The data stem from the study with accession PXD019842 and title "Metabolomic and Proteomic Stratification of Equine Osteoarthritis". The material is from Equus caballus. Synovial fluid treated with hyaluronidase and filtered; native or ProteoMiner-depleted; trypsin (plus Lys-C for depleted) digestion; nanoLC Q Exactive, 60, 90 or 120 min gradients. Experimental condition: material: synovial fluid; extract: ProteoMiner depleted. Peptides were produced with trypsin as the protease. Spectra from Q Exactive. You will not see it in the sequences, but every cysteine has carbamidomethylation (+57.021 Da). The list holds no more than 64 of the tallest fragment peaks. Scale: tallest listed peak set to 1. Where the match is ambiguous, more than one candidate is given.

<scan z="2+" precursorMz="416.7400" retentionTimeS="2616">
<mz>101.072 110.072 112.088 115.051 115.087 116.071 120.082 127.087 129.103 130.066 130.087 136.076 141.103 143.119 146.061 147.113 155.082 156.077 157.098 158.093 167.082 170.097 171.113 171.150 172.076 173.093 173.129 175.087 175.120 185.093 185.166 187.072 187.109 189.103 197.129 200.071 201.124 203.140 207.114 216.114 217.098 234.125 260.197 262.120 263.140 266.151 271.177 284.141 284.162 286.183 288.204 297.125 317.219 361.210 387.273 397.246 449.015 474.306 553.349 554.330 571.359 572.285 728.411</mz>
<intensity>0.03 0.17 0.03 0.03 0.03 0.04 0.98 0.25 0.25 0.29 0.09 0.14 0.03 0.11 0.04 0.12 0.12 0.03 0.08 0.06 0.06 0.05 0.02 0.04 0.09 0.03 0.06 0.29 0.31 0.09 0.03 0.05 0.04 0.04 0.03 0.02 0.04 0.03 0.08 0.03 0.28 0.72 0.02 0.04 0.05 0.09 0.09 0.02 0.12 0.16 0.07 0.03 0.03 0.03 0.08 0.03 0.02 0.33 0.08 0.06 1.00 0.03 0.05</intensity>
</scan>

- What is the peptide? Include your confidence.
  NFPSVLR, probability 99%

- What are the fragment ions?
  y1 175.120, y2 288.204, y3 387.273, y4 474.306, y5 571.359, y5^2+ 286.183, b2 262.120, y1-NH3 158.093, y2-NH3 271.177, y5-H2O 553.349, y5-NH3 554.330, a2 234.125, int(PS-CO) 157.098, int(PS-H2O) 167.082, int(PS) 185.093, int(SV) 187.109, int(PSV-H2O) 266.151, int(PSV) 284.162, int(PSVL) 397.246, imm. R-NH3 112.088, imm. F 120.082

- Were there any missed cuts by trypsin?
  No site was missed.